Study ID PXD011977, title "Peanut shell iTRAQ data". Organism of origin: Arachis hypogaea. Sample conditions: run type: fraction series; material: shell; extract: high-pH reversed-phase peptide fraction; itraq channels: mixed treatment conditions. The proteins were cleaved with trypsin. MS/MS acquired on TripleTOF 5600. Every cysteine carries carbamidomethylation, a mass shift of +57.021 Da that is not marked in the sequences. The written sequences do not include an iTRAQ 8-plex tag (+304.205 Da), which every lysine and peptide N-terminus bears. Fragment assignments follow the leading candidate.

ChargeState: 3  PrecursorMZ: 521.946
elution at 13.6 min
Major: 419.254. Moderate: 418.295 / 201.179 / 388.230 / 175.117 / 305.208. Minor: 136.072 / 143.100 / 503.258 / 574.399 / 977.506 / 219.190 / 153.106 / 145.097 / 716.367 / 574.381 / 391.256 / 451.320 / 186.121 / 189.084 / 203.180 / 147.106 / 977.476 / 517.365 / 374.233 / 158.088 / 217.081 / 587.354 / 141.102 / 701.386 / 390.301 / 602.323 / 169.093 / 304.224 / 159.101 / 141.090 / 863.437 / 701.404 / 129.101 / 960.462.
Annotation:
  175.117 y1+ +R
  388.230 y3+ +NV
  503.258 y4+ +D
  602.323 y5+ +V
  716.367 y6+ +N
  863.437 y7+ +F
  977.476 y8+ +N
  419.254 b1+ +N
  701.386 b4+ +PAN
  960.462 y8-NH3+
  391.256 a1+
Possible identities:
1) NPANFNVDNVR	99%
Elemental formula: C60[13C]7H106N21[15N]O21 | Matched intensity: 47% | Backbone bonds with an ion: 8 of 10 | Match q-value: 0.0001 | From protein: CCT-theta (Ahy_A10g046958, A0A445B155) | Precursor neutral mass: 1562.816 Da | Order not shown by the fragments: P2-A3, N9-V10